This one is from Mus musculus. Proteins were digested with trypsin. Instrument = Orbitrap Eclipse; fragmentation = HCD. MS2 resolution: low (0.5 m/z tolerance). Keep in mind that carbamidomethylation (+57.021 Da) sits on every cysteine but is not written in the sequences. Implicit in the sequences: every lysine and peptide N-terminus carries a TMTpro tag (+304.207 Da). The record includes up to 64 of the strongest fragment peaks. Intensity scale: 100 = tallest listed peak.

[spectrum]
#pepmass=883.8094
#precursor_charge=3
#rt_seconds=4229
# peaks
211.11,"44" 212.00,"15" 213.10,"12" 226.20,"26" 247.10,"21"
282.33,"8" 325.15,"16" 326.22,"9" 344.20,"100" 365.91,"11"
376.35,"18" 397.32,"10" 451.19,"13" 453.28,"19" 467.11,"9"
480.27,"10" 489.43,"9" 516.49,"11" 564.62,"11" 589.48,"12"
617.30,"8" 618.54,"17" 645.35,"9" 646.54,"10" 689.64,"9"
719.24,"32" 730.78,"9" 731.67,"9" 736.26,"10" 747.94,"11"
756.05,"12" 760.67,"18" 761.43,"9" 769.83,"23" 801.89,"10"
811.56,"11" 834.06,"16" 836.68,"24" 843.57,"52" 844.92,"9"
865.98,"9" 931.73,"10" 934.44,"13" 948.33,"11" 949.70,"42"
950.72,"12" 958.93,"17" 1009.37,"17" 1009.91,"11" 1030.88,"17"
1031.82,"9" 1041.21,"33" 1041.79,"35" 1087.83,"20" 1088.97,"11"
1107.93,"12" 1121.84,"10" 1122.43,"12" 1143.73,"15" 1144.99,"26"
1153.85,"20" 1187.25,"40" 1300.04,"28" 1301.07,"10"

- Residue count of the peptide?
  It has 21 residues.

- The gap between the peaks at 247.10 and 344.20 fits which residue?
  The separation is 97.10, consistent with proline (P) at residue mass 97.05.

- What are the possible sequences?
  1. ALQLLDEVLHTM[Oxidation]PIADPQPLD	99%

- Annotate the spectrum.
  247.10	y2
344.20	y3
376.35	b1
489.43	b2
589.48	a3
617.30	b3
719.24	b10++
760.67	b11-H2O++
769.83	b11++
834.06	b12-H2O++
948.33	b14++
1041.21	b16++
1087.83	b7
1088.97	b7 13C
1153.85	b18++
1300.04	b9
1301.07	b9 13C